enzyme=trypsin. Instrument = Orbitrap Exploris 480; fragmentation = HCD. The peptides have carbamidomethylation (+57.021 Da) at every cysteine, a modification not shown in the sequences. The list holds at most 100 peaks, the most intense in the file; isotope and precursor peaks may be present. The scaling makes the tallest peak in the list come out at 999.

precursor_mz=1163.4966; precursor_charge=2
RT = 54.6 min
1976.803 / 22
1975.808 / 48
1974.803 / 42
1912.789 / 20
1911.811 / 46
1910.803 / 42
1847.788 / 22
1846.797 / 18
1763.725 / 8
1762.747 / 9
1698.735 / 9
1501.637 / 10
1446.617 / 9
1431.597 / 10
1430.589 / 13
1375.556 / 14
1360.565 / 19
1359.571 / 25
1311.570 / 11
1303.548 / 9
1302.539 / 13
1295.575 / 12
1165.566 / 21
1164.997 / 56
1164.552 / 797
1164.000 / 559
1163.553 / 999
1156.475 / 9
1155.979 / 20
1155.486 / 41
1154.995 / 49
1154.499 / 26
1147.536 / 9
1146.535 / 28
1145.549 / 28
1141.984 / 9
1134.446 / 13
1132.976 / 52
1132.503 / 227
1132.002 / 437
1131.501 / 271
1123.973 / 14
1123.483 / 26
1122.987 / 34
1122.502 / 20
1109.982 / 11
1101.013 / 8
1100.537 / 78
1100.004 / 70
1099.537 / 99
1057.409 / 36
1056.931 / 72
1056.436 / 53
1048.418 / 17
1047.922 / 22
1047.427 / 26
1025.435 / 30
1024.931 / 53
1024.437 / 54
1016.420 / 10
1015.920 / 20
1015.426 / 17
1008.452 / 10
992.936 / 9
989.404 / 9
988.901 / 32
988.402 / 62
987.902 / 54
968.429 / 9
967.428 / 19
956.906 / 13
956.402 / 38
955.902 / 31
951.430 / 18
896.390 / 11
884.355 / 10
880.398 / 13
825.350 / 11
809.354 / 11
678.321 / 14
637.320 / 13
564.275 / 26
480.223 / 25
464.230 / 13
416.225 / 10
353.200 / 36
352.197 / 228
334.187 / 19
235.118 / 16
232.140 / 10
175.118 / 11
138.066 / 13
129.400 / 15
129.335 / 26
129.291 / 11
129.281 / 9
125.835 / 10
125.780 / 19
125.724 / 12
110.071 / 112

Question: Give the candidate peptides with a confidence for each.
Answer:
1) TLHPDNM[Oxidation]AAGPASYGMTDTM[Oxidation]GR: 0.99

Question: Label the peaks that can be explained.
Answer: 1132.00 precursor-CH4SO^2 iso1, 1131.50 precursor-CH4SO^2, 352.20 b(3), 1132.50 precursor-CH4SO^2 iso2, 110.07 imm(H), 1056.93 y(20)^2 iso1, 988.40 y(19)^2 iso1, 1024.44 b(10), 987.90 y(19)^2, 1056.44 y(20)^2, 1155.00 precursor-NH3^2, 1975.81 y(19) iso1, 1911.81 y(19)-CH4SO iso1, 1910.80 y(19)-CH4SO, 1974.80 y(19), 1155.49 precursor-NH3^2 iso1, 956.40 y(19)-CH4SO^2 iso1, 353.20 b(3) iso1, 988.90 y(19)^2 iso2, 955.90 y(19)-CH4SO^2, 1025.44 b(10) iso1, 564.28 b(5), 1154.50 precursor-H2O^2, 1047.43 y(9), 480.22 y(4), 1359.57 y(13), 1847.79 b(18) iso1, 1976.80 y(19) iso2, 1155.98 precursor-NH3^2 iso2, 334.19 b(3)-H2O, 967.43 b(9), 1360.57 y(13) iso1, 1846.80 b(18), 678.32 b(6), 956.91 y(19)-CH4SO^2 iso2, 1430.59 y(14), 1134.45 y(10), 1302.54 y(12), 896.39 b(8), 175.12 y(1), 825.35 b(7), 884.36 y(8), 1501.64 y(15), 232.14 y(2), 1431.60 y(14) iso1, 416.23 y(4)-CH4SO, 1156.48 precursor-NH3^2 iso3, 1303.55 y(12) iso1, 968.43 b(9) iso1, 989.40 y(19)^2 iso3

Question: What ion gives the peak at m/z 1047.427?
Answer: Assignment for m/z 1047.427: y(9), i.e. the last 9 residues (YGMTDTMGR), charge 1+.

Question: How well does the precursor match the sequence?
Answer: With a calculated m/z of 1163.4985, the error comes to -1.6 ppm.

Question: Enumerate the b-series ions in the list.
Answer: b3, b5, b6, b7, b8, b9, b10 and b18.